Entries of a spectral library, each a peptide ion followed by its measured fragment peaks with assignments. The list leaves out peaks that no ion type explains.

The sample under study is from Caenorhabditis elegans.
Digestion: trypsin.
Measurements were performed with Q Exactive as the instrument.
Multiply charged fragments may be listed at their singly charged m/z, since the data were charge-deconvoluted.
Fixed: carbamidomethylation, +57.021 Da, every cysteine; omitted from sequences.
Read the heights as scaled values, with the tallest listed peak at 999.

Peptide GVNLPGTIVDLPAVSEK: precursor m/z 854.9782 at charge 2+
157.098 127 b2
200.139 150 int NL-28
228.135 30 int NL
256.127 27 int PGT
268.163 26 int LPG
271.140 999 b3
356.231 128 a4
363.189 31 y3
384.225 65 b4
630.343 321 y6
663.371 71 y13(2+)
743.425 65 y7
858.456 100 y8
957.531 38 y9
1325.732 779 y13
Reliability: 99%